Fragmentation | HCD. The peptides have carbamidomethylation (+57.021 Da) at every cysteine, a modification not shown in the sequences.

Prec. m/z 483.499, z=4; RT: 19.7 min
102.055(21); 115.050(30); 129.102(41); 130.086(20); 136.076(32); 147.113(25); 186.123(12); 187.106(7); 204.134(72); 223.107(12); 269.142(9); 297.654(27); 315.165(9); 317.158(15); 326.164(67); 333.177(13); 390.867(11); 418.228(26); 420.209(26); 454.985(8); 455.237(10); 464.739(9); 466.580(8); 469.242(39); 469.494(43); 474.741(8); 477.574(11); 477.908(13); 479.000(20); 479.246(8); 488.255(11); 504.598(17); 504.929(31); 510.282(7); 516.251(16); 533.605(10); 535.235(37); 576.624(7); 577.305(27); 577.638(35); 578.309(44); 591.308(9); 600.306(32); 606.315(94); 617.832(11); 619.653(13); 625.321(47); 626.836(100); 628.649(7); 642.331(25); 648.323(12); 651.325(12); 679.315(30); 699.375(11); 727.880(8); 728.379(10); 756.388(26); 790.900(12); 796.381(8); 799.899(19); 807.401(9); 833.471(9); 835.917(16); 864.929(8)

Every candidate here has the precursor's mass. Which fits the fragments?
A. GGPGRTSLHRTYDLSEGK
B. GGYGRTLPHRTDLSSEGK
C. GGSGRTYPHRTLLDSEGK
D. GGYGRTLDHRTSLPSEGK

Answer C: GGSGRTYPHRTLLDSEGK. Number of matched b and y ions: 16 for A, 12 for B, 22 for C and 13 for D.

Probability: 99%
Ions assigned:
mz,ion
626.836,y11²⁺
606.315,y16³⁺
204.134,y2
625.321,y17³⁺
578.309,y10²⁺
469.494,y17⁴⁺ isotope
129.102,y1-H2O
469.242,y17⁴⁺
535.235,y5
577.638,y15³⁺ isotope
136.076,immonium Y
504.929,b14³⁺ isotope
679.315,b7
115.050,b2
577.305,y15³⁺
418.228,y11³⁺
756.388,b14²⁺
420.209,y4
147.113,y1
642.331,b12²⁺
102.055,immonium E
479.000,precursor-H2O⁴⁺
130.086,y1-NH3
799.899,b15²⁺
504.598,b14³⁺
516.251,b6
333.177,y3
186.123,y2-H2O
790.900,b15-H2O²⁺
648.323,y6
651.325,a7
488.255,a6
390.867,b11³⁺
617.832,y11-H2O²⁺
455.237,y16⁴⁺ isotope
533.605,b15³⁺
315.165,y3-H2O
479.246,precursor-NH3⁴⁺
454.985,y16⁴⁺
187.106,y2-NH3
576.624,b16³⁺